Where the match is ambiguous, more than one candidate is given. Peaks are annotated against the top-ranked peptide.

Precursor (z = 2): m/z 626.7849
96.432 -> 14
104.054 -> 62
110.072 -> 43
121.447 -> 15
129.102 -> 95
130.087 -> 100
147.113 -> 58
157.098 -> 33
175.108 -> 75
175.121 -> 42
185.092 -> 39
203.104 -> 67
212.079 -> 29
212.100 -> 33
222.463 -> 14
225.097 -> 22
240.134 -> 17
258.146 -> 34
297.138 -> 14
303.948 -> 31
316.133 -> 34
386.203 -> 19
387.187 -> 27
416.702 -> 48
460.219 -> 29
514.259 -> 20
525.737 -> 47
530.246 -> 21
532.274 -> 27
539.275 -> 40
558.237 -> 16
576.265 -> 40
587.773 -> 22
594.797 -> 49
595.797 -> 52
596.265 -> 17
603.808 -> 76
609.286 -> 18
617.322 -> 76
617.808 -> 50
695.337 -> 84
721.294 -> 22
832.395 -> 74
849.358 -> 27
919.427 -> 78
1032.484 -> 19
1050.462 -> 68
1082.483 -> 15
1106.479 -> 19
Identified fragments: 147.113: y1 +K; 532.274: y4 +QQE; 695.337: y5 +Y; 832.395: y6 +H; 416.702: y6²⁺; 919.427: y7 +S; 460.219: y7²⁺; 1050.462: y8 +M; 525.737: y8²⁺; 576.265: y9²⁺ +T; 203.104: b2 +TT; 558.237: b5 +MSH; 721.294: b6 +Y; 849.358: b7 +Q; 129.102: y1-H2O; 130.087: y1-NH3; 258.146: y2-H2O; 386.203: y3-H2O; 387.187: y3-NH3; 514.259: y4-H2O; 185.092: b2-H2O; 316.133: b3-H2O; 175.108: a2; 225.097: int(SH); 104.054: immonium M; 110.072: immonium H
Rank 1: TTMSHYQQEK, very high
Modified residues: none | Monoisotopic mass: 1251.5554 Da | Share of listed intensity explained: 64% | Bond coverage: 8 of 9 | Protein match: Myomesin-1 (Myom1, Q62234) | Protein positions: 24-33 | Stretches of unproven order: Q8-E9

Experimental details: Biological source: Mus musculus. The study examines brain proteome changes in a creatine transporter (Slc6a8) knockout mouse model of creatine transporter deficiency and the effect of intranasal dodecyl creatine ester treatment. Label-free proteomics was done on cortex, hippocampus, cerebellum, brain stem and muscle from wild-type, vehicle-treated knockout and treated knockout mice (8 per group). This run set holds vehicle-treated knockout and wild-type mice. Digestion: trypsin. Fragment spectra were generated by HCD and measured on Q Exactive HF.